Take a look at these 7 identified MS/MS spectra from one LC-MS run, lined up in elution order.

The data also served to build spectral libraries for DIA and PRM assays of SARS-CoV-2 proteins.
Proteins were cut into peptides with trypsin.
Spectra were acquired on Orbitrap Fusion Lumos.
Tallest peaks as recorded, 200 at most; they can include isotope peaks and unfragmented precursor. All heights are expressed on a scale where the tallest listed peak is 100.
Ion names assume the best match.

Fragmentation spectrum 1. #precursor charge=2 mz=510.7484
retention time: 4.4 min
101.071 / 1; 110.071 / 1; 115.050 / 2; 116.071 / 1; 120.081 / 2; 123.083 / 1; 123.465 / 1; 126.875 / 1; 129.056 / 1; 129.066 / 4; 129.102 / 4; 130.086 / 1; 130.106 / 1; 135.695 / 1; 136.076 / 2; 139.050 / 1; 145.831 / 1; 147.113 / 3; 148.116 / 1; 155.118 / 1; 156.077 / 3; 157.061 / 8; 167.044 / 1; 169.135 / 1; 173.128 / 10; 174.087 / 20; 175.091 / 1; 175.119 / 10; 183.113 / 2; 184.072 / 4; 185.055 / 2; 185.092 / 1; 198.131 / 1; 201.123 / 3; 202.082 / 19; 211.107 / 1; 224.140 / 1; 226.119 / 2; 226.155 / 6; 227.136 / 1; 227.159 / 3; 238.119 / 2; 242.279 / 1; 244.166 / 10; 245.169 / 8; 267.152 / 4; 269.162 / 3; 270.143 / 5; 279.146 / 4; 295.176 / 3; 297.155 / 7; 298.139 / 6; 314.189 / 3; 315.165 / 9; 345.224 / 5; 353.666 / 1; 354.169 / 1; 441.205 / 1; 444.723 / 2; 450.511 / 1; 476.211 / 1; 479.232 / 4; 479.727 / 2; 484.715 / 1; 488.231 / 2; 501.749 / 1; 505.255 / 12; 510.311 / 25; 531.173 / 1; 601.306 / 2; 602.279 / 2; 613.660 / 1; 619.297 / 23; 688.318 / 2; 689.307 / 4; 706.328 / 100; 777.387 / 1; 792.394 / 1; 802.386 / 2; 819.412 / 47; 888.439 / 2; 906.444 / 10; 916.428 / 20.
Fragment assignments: 706.328 [y6]; 819.412 [y7]; 619.297 [y5]; 174.087 [a2]; 202.082 [b2]; 505.255 [y4]; 175.119 [y1]; 173.128 [SL-CO internal]; 906.444 [y8]; 315.165 [b3]; 297.155 [b3-H2O]; 298.139 [b3-NH3]; 345.224 [y3]; 184.072 [b2-H2O]; 689.307 [y6-NH3]; 201.123 [SL internal]; 185.055 [b2-NH3]; 802.386 [y7-NH3]; 488.231 [y4-NH3]; 688.318 [y6-H2O]; 888.439 [y8-H2O]; 183.113 [SL-H2O internal]; 444.723 [y8-H2O++]; 353.666 [y6++]; 175.091 [a2 isotope]
Best candidate: NSLSNC(+57.02)GIR
Reliability: near certain, 99%
Runners-up: nothing close
Chemical formula: C39H69N15O15S; Stretches of unproven order: G7-I8

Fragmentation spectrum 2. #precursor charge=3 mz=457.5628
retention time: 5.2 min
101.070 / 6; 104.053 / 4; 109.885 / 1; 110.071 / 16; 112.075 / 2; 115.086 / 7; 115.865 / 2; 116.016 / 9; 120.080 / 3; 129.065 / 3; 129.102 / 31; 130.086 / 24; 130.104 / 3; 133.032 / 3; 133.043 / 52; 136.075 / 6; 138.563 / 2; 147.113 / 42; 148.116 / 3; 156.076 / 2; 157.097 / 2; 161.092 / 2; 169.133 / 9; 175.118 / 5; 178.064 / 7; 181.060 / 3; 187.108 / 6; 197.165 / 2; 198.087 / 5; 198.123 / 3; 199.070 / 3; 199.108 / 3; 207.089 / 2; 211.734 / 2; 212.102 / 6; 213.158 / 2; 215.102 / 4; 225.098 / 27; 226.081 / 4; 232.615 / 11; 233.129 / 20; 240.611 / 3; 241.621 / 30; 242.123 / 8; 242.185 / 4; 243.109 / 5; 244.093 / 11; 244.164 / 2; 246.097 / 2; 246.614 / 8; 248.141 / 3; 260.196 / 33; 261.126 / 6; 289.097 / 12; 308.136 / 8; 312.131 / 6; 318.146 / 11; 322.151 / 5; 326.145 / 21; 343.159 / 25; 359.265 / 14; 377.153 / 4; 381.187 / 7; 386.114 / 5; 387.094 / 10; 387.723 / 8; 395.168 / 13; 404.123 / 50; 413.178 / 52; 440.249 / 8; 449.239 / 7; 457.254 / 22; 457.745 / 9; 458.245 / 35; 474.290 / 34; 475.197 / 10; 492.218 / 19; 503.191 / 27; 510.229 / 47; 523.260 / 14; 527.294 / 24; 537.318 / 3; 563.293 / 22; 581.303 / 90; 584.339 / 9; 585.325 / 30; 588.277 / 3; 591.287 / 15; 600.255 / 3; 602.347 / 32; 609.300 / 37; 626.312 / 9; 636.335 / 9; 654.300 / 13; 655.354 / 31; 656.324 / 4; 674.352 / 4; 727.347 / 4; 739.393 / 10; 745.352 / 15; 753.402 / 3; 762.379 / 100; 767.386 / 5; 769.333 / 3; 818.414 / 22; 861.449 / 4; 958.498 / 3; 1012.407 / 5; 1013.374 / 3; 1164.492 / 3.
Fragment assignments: 762.379 [y6]; 581.303 [a6]; 133.043 [imm. C(cam)]; 413.178 [b4]; 404.123 [C(+57.02)QD internal]; 510.229 [b5]; 147.113 [y1]; 609.300 [b6]; 474.290 [y4]; 260.196 [y2]; 602.347 [y5]; 129.102 [y1-H2O]; 585.325 [y5-NH3]; 503.191 [VC(+57.02)QD internal]; 225.098 [SH internal]; 343.159 [QDV internal]; 130.086 [y1-NH3]; 326.145 [b3]; 492.218 [b5-H2O]; 110.071 [imm. H]; 591.287 [b6-H2O]; 745.352 [y6-NH3]; 359.265 [y3]; 395.168 [b4-H2O]; 289.097 [C(+57.02)Q internal]; 244.093 [QD internal]; 584.339 [y5-H2O]; 626.312 [y11-H2O++]; 308.136 [b3-H2O]; 246.614 [b5-H2O++]; 312.131 [SHS internal]; 101.070 [imm. Q]; 187.108 [DV-CO internal]; 322.151 [HSP internal]; 1012.407 [b9]; 198.087 [b4-H2O++]; 242.185 [y2-H2O]; 215.102 [DV internal]; 861.449 [y7]; 958.498 [y8]; 769.333 [b7]; 148.116 [y1 isotope]; 130.104 [y1-H2O isotope]; 207.089 [b4++]; 213.158 [VL internal]; 161.092 [a2]
Best candidate: TSHSPVC(+57.02)QDVLK
Reliability: near certain, 99%
Runners-up: nothing close
Chemical formula: C57H95N17O20S; Stretches of unproven order: T1-H3

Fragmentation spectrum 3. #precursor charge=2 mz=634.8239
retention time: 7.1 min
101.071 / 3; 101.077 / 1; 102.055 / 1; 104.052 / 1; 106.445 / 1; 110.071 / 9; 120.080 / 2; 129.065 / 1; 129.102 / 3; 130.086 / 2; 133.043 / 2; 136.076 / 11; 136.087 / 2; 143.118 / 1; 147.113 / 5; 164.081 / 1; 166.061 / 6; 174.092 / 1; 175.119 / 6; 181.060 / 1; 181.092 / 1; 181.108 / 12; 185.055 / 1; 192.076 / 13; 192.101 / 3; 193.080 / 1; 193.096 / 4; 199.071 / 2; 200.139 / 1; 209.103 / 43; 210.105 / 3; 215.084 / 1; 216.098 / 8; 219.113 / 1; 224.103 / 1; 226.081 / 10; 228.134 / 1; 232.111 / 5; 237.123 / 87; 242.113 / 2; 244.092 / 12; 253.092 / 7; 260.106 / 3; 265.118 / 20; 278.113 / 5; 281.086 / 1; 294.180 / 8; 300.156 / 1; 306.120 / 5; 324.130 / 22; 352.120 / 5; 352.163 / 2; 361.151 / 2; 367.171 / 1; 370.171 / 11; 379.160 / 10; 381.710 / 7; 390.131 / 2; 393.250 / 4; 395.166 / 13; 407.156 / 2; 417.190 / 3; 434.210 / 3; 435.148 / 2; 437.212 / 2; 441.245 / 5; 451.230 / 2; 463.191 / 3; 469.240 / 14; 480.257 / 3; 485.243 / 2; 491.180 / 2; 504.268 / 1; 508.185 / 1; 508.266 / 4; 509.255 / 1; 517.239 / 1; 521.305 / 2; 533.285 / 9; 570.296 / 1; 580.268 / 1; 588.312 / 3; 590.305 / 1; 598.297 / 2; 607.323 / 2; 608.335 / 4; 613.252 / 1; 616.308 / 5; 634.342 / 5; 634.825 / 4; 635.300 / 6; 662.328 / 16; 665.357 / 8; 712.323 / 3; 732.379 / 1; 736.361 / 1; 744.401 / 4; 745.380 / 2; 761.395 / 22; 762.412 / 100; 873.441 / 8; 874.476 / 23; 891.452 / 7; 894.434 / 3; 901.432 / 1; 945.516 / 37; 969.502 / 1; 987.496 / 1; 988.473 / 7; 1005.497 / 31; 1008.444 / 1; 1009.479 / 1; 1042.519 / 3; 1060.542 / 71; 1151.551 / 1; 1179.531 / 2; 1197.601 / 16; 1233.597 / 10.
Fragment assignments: 1060.542 [y9]; 209.103 [b2]; 945.516 [y8]; 874.476 [y7]; 324.130 [b3]; 761.395 [y6]; 1197.601 [y10]; 662.328 [y5]; 395.166 [b4]; 181.108 [a2]; 533.285 [y4]; 110.071 [imm. H]; 175.119 [y1]; 306.120 [b3-H2O]; 634.825 [p++]; 417.190 [y3-NH3]; 210.105 [b2 isotope]; 607.323 [b6]; 437.212 [HDAL internal]; 133.043 [imm. C(cam)]; 367.171 [a4]; 102.055 [imm. E]; 736.361 [b7]; 300.156 [DAL internal]
Best candidate: AHDALVEVC(+57.02)VR
Reliability: near certain, 99%
Runners-up: nothing close
Chemical formula: C53H89N17O17S; Stretches of unproven order: V8-V10
Probably co-isolated: TYNEPGSQVFK (2+), giving 147.113 [y1]; 265.118 [b2]; 294.180 [y2]; 379.160 [b3]; 393.250 [y3]; 521.305 [y4]; 608.335 [y5]; 665.357 [y6]; 762.412 [y7]; 891.452 [y8]; 1005.497 [y9]

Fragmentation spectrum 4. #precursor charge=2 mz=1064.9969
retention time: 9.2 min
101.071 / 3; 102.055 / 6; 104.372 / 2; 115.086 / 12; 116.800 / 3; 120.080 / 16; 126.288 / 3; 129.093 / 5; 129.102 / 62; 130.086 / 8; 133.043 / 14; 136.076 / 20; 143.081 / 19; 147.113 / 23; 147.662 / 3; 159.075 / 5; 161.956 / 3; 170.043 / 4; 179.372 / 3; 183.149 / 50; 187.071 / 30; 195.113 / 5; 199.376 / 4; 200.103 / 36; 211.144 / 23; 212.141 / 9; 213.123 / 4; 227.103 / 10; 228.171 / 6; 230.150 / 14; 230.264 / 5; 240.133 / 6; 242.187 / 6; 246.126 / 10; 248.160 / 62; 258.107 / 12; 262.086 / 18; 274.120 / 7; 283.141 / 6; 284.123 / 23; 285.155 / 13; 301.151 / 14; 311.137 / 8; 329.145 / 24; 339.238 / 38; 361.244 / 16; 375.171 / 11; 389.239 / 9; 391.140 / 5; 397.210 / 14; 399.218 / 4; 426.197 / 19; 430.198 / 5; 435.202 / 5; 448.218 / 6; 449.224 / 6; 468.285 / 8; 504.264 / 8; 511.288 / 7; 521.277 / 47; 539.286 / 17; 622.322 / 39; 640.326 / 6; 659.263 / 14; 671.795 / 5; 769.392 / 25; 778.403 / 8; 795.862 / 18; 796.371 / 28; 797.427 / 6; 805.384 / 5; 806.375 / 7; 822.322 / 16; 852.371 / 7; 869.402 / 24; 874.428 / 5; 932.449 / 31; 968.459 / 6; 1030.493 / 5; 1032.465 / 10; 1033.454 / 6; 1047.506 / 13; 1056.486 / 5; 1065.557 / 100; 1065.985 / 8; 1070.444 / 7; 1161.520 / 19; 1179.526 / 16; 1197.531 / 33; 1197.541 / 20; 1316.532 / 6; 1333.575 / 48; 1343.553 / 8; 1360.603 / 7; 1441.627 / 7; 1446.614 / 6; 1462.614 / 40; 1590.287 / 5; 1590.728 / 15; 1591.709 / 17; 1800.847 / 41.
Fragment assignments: 248.160 [y2]; 129.102 [y1-H2O]; 183.149 [PI-CO internal]; 1333.575 [y11]; 521.277 [y4]; 1800.847 [y15]; 1462.614 [y12]; 622.322 [y5]; 339.238 [PIK internal]; 200.103 [b3]; 932.449 [y7]; 187.071 [GE internal]; 796.371 [y13++ isotope]; 769.392 [y6]; 329.145 [b4]; 284.123 [GEP internal]; 211.144 [PI internal]; 147.113 [y1]; 136.076 [imm. Y]; 1197.541 [b12]; 426.197 [b5]; 1161.520 [y9]; 143.081 [b2]; 795.862 [y13++]; 262.086 [TC(+57.02) internal]; 1591.709 [b15-NH3]; 539.286 [b6]; 361.244 [y3]; 1179.526 [b12-H2O]; 120.080 [imm. F]; 1590.728 [y13]; 397.210 [GEPI internal]; 230.150 [y2-H2O]; 301.151 [a4]; 133.043 [imm. C(cam)]; 115.086 [a2]; 258.107 [AGE internal]; 375.171 [TC(+57.02)I internal]; 246.126 [C(+57.02)I-CO internal]; 227.103 [EP internal]; 468.285 [EPIK internal]; 311.137 [b4-H2O]; 778.403 [b8-H2O]; 130.086 [y1-NH3]; 274.120 [C(+57.02)I internal]; 511.288 [a6]; 1360.603 [b13]; 242.187 [IK internal]; 640.326 [PIKEGD internal]; 1316.532 [y11-NH3]; 102.055 [imm. E]; 968.459 [b10]; 671.795 [b13-H2O++]; 1056.486 [p-NH3++]; 159.075 [GE-CO internal]
Best candidate: AAGEPIKEGDNDYFTC(+57.02)ITK
Reliability: near certain, 99%
Runners-up: nothing close
Chemical formula: C92H141N23O33S; Stretches of unproven order: G9-D10, N11-D12

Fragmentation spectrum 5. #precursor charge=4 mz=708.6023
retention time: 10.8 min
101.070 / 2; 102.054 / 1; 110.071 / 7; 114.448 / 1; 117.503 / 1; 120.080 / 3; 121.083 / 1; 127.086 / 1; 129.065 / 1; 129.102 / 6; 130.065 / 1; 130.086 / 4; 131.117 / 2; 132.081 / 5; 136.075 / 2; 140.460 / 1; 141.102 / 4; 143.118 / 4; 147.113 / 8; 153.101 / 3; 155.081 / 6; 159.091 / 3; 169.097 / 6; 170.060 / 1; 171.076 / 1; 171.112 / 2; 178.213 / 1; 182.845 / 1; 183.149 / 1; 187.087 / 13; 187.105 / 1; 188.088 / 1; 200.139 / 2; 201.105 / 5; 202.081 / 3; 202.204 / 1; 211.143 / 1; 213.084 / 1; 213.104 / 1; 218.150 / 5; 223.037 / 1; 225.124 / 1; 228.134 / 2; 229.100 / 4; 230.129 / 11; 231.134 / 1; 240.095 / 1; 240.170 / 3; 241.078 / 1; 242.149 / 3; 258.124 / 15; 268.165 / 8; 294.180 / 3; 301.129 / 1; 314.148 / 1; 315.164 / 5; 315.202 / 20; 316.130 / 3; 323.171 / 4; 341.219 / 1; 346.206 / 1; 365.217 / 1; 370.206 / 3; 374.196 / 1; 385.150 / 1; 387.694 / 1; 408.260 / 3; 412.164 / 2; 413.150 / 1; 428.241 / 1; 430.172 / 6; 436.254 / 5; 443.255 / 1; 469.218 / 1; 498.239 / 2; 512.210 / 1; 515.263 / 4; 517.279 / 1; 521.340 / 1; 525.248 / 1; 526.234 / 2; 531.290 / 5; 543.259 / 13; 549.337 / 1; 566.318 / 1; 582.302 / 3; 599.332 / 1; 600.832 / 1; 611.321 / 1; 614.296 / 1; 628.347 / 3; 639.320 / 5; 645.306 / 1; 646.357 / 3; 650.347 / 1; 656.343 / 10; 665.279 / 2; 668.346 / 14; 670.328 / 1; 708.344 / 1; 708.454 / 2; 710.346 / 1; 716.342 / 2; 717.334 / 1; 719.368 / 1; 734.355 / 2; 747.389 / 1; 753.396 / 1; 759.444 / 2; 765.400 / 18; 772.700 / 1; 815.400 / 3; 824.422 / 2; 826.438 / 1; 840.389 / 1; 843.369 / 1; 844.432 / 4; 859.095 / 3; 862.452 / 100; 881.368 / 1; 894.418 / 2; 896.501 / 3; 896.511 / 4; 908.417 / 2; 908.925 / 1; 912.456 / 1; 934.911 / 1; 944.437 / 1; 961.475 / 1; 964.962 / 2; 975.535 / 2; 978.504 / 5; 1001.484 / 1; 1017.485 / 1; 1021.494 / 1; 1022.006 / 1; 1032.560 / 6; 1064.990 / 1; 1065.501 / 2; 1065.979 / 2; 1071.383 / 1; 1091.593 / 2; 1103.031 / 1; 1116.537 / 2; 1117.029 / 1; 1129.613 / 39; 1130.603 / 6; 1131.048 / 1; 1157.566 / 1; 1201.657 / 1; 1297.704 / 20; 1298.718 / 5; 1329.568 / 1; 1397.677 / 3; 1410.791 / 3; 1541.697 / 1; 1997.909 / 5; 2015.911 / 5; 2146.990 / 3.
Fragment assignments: 1129.613 [y10-NH3]; 315.202 [y3]; 258.124 [b2]; 230.129 [a2]; 147.113 [y1]; 110.071 [imm. H]; 129.102 [y1-H2O]; 218.150 [y2]; 130.086 [y1-NH3]; 159.091 [imm. W]; 370.206 [LQQ internal]; 896.501 [y8]; 628.347 [y6-H2O]; 646.357 [y6]; 759.444 [y7]; 136.075 [imm. Y]; 200.139 [y2-H2O]; 101.070 [imm. Q]; 1329.568 [b10]; 1021.494 [y17++]; 1103.031 [y18++]; 843.369 [b13++]; 517.279 [y9++]; 102.054 [imm. E]; 231.134 [a2 isotope]
Best candidate: AWLQQYHNQC(+57.02)QEVLHHISMIPAK
Reliability: very likely, 90%
Runners-up: nothing close
Chemical formula: C126H191N37O34S2; Stretches of unproven order: A1-W2, L3-Q5, H7-C10, Q11-V13, S18-I20

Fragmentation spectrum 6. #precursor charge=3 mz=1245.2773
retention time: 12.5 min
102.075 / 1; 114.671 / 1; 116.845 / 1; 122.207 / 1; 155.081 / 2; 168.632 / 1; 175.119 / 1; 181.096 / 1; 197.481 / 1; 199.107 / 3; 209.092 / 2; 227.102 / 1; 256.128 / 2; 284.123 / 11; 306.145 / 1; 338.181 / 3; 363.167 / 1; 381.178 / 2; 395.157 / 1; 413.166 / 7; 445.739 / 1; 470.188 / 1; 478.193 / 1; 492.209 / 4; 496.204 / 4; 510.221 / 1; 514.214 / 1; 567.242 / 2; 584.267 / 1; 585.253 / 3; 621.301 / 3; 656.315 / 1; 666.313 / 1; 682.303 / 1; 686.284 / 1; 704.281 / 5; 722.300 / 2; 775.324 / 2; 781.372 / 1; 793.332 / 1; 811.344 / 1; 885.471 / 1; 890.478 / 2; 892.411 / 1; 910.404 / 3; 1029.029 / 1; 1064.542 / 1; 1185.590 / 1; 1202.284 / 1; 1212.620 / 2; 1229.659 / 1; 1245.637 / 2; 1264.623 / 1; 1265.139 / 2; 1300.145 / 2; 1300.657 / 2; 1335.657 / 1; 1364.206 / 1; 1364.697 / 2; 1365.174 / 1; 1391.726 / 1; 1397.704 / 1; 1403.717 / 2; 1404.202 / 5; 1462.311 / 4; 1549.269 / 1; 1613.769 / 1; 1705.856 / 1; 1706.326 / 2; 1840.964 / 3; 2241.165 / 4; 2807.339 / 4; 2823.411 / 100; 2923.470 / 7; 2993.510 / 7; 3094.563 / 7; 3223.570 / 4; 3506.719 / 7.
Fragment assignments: 284.123 [PGE internal]; 413.166 [PGEE internal]; 2923.470 [y28]; 1404.202 [y27-NH3++]; 492.209 [b5-H2O]; 2241.165 [y20]; 2807.339 [y27-NH3]; 338.181 [y2]; 910.404 [b9]; 199.107 [a2]; 1840.964 [y16]; 621.301 [y5]; 585.253 [PGEETA internal]; 209.092 [b2-H2O]; 722.300 [b7-H2O]; 890.478 [y7]; 1212.620 [y10-NH3]; 1364.697 [y26++ isotope]; 1300.657 [y24++ isotope]; 1403.717 [y27-H2O++]; 381.178 [b4]; 1300.145 [y24++]; 175.119 [y1]; 811.344 [b8]; 514.214 [PGEET internal]; 306.145 [b3-H2O]; 1364.206 [y26++]; 227.102 [b2]; 510.221 [b5]; 1705.856 [y33++]; 1064.542 [y19++]; 1264.623 [y23++]; 1229.659 [y10]; 793.332 [b8-H2O]; 1335.657 [y25++]; 363.167 [b4-H2O]; 892.411 [b9-H2O]; 1185.590 [y21++]; 445.739 [y7++]; 885.471 [y15++]; 1029.029 [y18++]
Best candidate: EPPGEETAVPGAASAELASEAGVQQQPLELRPGEYR
Reliability: very likely, 90%
Runners-up: nothing close
Chemical formula: C160H253N45O58; Stretches of unproven order: E1-P2, E6-A8, S14-A15, S19-E20, G22-Q26, P27-E29, L30-R31, P32-E34

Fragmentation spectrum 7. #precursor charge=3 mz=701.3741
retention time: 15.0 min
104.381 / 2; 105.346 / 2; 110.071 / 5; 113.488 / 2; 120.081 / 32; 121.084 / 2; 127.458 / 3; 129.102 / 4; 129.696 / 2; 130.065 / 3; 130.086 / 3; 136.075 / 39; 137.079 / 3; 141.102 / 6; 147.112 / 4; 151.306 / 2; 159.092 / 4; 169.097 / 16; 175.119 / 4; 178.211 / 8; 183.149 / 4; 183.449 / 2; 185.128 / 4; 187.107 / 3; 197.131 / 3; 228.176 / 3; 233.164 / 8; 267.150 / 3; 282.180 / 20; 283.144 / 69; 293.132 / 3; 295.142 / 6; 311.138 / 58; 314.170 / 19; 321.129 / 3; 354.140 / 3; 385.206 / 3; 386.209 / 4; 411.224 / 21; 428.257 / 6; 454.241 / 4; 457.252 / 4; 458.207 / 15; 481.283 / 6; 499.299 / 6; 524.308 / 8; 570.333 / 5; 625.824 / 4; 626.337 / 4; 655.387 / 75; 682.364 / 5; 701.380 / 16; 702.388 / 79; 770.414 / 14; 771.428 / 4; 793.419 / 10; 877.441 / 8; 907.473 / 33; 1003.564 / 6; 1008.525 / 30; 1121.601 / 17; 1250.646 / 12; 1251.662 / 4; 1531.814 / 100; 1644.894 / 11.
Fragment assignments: 1531.814 [y14]; 655.387 [y6]; 283.144 [a2]; 311.138 [b2]; 136.075 [imm. Y]; 907.473 [y8]; 120.081 [imm. F]; 1008.525 [y9]; 411.224 [PAIE internal]; 282.180 [LPA internal]; 314.170 [AIE internal]; 1121.601 [y10]; 169.097 [PA internal]; 458.207 [b3]; 770.414 [y7]; 1250.646 [y11]; 1644.894 [y15]; 524.308 [PAIEL internal]; 141.102 [PA-CO internal]; 295.142 [FF internal]; 110.071 [imm. H]; 682.364 [y12++]; 175.119 [y1]; 185.128 [AI internal]; 625.824 [y11++]; 454.241 [y8++]; 293.132 [b2-H2O]; 267.150 [FF-CO internal]; 354.140 [THD internal]; 137.079 [imm. Y isotope]; 121.084 [imm. F isotope]
Best candidate: YFFLPAIELTHDPVANVR
Reliability: near certain, 99%
Runners-up: nothing close
Chemical formula: C100H148N24O26; Stretches of unproven order: Y1-F2, P5-A6, P13-V17